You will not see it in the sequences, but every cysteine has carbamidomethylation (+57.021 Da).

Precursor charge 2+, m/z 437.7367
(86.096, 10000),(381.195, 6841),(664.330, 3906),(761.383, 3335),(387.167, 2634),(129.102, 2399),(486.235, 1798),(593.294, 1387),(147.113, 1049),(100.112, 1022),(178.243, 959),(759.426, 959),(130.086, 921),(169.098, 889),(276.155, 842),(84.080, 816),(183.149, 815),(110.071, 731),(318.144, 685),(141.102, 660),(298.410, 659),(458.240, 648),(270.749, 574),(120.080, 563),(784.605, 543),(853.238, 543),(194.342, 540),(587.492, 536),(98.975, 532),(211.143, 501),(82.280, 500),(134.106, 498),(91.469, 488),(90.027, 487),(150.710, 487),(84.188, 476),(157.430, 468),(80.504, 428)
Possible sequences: {"LPAW[+31.9898]VEK": 0.90}
Precursor mass error: -0.9 ppm; Matched intensity: 76%; Cleavages seen: 5 of 6; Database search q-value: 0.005; Observed mass: 873.459 Da; Stretches of unproven order: W4-V5
Ion assignments: 84.080: imm. K-NH3; 86.096: imm. L/I; 129.102: y1-H2O; 130.086: y1-NH3; 141.102: PA-CO internal; 147.113: y1; 169.098: PA internal; 183.149: a2; 211.143: b2; 276.155: y2; 318.144: W[+31.9898]V internal; 381.195: y6^2+; 387.167: PAW[+31.9898] internal; 486.235: PAW[+31.9898]V internal; 593.294: y4; 664.330: y5; 761.383: y6

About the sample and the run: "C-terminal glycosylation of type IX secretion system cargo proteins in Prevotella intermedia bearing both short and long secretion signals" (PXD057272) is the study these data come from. Sample from Prevotella intermedia ATCC 25611 = DSM 20706. Digested with trypsin. MS instrument: Orbitrap Fusion Lumos.